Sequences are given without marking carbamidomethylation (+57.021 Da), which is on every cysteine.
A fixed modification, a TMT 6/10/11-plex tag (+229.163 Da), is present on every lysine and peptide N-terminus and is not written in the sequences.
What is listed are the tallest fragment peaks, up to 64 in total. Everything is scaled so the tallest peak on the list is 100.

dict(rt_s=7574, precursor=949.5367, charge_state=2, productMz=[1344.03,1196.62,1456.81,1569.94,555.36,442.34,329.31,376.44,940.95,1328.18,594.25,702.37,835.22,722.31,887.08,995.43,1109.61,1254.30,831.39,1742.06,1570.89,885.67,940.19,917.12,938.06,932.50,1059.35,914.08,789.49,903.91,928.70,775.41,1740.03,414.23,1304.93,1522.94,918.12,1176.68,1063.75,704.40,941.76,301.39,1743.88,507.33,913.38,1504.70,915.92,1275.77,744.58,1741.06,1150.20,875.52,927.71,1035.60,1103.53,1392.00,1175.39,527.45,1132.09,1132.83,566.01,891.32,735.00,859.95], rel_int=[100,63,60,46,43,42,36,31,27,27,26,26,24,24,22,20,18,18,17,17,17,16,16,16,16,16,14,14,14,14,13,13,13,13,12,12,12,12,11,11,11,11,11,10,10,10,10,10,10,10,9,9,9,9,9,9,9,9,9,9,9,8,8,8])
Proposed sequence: VIIFSNCIQSMK - 99%
Molecular formula: C79[13C]8H146N18[15N]2O22S2; Error: +0.9 ppm; Matched intensity: 58%; Backbone bonds with an ion: 11 of 11; Residues the ladder does not order: none
Ions assigned:
y1+	376.44
y2+	507.33
y3+	594.25
y4+	722.31
y6+	995.43
y7+	1109.61
y8+	1196.62
y9+	1344.03
y10+	1456.81
y11+	1569.94
b1+	329.31
b2+	442.34
b3+	555.36
b4+	702.37
b5+	789.49
b7+	1063.75
b8+	1176.68
b9+	1304.93
b11+	1522.94
y4-H2O+	704.40
b6-H2O+	885.67
b11-H2O+	1504.70
a1+	301.39
a2+	414.23
a3+	527.45
y11+ 13C	1570.89

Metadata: Organism(s): Paratrimastix pyriformis. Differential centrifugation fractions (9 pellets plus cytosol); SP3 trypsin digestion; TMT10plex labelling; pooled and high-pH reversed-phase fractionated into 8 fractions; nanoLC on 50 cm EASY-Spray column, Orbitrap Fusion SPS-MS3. Conditions of this sample: material: cells; tmt channels: differential centrifugation subcellular fractions (LOPIT). The proteins were cleaved with trypsin. Mass spectrometer: Orbitrap Fusion. Fragmentation method: CID. The fragment scans are low resolution (about ±0.5 m/z).